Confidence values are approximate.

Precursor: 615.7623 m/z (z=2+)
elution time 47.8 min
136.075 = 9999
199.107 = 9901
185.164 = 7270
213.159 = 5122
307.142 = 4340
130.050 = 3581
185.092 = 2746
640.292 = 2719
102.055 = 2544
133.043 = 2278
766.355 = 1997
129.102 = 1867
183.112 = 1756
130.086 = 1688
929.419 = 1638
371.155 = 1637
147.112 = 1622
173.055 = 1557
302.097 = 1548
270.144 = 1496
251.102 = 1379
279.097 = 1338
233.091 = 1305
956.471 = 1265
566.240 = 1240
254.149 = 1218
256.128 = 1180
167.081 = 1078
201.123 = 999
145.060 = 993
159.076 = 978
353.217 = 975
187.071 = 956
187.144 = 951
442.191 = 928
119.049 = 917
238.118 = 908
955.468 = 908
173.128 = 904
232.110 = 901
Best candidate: DGEYSLC(cam)VC(cam)K (confidence 0.99)
Molecular formula: C50H79N13O19S2
Precursor error: +3.6 ppm
Backbone bonds with an ion: 6 of 9
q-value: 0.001
Species: Brugia malayi
Stretches of unproven order: D1-G2, S5-L6, C7-V8
Fragment annotation:
imm(E): 102.055
y1-H2O: 129.102
y1-NH3: 130.086
imm(C(cam)): 133.043
imm(Y): 136.075
a2: 145.060
y1: 147.112
b2: 173.055
b3: 302.097
y2: 307.142
y4: 566.240
y6: 766.355
y7: 929.419

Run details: The material is from Brugia malayi. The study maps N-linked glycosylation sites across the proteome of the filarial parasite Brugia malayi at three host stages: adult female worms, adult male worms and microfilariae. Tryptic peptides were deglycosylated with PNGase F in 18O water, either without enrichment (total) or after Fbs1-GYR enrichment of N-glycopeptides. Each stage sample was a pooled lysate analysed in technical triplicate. Sample details: material: microfilariae; time: microfilariae; treatment: PNGase F deglycosylation in 18O water; extract: total tryptic peptides (no enrichment). Protein cleavage by trypsin. Fragmentation was carried out by HCD, with Q Exactive as the instrument.